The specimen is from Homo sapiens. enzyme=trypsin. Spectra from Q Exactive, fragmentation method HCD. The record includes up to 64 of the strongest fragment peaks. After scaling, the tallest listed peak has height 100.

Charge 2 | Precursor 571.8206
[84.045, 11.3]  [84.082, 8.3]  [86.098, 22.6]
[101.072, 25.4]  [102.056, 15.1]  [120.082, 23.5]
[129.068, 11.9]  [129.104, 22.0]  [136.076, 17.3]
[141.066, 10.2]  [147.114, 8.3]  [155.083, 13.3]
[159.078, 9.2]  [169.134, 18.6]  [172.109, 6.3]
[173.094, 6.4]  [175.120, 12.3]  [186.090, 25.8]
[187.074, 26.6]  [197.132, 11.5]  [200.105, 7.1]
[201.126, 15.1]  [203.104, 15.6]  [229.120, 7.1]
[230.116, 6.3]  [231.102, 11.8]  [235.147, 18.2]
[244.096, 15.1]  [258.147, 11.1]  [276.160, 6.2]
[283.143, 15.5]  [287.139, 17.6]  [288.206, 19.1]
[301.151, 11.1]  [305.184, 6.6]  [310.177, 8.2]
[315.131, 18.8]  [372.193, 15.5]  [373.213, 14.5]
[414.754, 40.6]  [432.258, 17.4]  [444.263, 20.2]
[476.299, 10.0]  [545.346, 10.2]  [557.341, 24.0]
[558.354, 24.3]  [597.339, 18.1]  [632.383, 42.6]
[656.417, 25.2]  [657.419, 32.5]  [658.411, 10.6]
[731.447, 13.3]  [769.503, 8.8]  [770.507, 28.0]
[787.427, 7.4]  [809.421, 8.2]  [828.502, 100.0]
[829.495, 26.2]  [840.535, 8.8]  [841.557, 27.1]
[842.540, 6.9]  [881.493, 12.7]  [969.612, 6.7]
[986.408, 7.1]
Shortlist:
  AGGEPVSLGSLR	very high
Molecular formula: C48H83N15O17; Cleavages seen: 9 of 11; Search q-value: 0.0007; Source protein: Glutathione peroxidase 1 (GPX1, P07203); Organism: Homo sapiens; Specificity: one end was not made by the enzyme
Ion assignments: 84.045 imm(E-H2O), 86.098 imm(L/I), 101.072 a2, 102.056 imm(E), 129.068 b2, 175.120 y1, 186.090 b3, 244.096 internal GGE, 258.147 internal SLG, 287.139 a4, 288.206 y2, 315.131 b4, 414.754 y8 2+, 432.258 y4, 545.346 y5, 632.383 y6, 731.447 y7, 828.502 y8